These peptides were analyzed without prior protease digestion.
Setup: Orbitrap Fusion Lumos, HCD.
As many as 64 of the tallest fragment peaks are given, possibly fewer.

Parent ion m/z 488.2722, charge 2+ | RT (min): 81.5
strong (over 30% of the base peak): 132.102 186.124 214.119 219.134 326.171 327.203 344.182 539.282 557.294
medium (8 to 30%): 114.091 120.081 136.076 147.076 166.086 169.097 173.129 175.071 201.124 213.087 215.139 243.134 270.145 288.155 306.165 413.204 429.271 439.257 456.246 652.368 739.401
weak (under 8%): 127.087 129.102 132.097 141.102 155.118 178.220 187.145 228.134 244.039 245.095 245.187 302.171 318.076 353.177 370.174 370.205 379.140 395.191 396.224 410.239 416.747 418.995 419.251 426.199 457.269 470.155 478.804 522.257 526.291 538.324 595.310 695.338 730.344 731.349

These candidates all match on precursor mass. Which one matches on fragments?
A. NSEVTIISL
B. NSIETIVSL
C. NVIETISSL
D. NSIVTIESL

C, that is, NVIETISSL. Matched b and y ions by option: 2 for A, 2 for B, 8 for C and 2 for D.

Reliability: almost certain, 99%
Fragment assignments:
ion	m/z
y1-H2O	114.091
y1	132.102
SS-CO internal	147.076
SS internal	175.071
a2	186.124
TI-CO internal	187.145
y2-H2O	201.124
b2	214.119
TI internal	215.139
y2	219.134
IE internal	243.134
y3-H2O	288.155
TIS internal	302.171
y3	306.165
IET-H2O internal	326.171
b3	327.203
IET internal	344.182
y4	419.251
b4	456.246
IETI internal	457.269
b5-H2O	539.282
b5	557.294
b6-H2O	652.368
b7-H2O	739.401